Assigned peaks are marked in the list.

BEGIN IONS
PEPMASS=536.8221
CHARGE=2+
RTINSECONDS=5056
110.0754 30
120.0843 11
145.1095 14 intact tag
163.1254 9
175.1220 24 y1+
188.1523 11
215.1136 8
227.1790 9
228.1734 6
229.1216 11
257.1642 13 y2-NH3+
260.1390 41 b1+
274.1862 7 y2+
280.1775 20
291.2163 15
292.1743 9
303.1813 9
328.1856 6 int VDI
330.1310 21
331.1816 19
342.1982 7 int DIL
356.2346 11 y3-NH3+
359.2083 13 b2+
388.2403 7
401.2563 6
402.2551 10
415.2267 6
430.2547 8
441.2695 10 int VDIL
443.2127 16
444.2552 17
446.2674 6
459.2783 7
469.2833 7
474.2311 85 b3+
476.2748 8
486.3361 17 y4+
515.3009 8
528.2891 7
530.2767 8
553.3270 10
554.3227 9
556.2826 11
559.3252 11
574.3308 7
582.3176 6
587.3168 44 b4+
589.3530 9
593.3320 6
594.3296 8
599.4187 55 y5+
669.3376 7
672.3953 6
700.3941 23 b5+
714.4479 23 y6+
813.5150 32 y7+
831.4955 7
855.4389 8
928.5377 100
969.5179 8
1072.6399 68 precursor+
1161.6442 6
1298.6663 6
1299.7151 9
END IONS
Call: [iTRAQ4plex]-DVDILVVR
ID confidence: 99%
Formula: C45[13C]3H85N12[15N]O14; Protein: 3-isopropylmalate dehydrogenase (leuB, Q56268); Protein positions: 126-133; Observed mass: 1071.630 Da; Order not shown by the fragments: none

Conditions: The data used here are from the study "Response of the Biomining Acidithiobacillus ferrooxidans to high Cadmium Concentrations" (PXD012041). Sample source (organism): Acidithiobacillus ferrooxidans ATCC 53993. Sample conditions: strain: ATCC 53993; material: cells; itraq mix: control (114), adapted to 100 mM CdSO4 (115), 60 min shock in 75 mM CdSO4 (116). Proteolysis was carried out with trypsin. The spectra were recorded on TripleTOF 5600.